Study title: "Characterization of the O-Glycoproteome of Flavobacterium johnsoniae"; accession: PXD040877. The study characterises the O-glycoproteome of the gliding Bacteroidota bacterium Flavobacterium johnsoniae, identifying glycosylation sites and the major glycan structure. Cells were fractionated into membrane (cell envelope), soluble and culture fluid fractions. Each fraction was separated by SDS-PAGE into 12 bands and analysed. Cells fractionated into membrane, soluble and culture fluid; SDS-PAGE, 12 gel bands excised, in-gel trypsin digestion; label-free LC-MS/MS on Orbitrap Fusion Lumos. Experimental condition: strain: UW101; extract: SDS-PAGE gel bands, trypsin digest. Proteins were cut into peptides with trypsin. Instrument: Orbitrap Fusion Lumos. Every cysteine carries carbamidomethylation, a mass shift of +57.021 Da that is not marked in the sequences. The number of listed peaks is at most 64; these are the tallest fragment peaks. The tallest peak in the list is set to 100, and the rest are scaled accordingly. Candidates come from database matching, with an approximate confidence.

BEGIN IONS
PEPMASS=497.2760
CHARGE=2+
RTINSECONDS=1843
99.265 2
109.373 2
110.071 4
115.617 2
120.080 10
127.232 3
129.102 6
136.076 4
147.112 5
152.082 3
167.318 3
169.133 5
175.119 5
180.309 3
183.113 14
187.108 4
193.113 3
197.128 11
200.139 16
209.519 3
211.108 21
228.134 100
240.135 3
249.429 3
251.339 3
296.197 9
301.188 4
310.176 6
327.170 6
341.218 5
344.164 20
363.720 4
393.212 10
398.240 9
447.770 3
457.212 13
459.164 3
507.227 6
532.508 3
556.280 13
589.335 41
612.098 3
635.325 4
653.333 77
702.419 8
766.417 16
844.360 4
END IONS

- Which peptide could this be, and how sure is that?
  LNIPVM(+15.99)YK
Assignment confidence: confident, 99%
Lower-ranked matches: none close

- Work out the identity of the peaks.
  147.11: y1, 310.18: y2, 457.21: y3, 556.28: y4, 653.33: y5, 327.17: y5^2, 766.42: y6, 228.13: b2, 341.22: b3, 129.10: y1-H2O, 393.21: y3-CH4SO, 589.34: y5-CH4SO, 702.42: y6-CH4SO, 211.11: b2-NH3, 200.14: a2, 169.13: PV-CO internal, 197.13: PV internal, 344.16: PVM(+15.99) internal, 507.23: PVM(+15.99)Y internal, 136.08: Y immonium

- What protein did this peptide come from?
  Phospholipase/Carboxylesterase (Fjoh_2447, A5FH45), residues 185 to 192.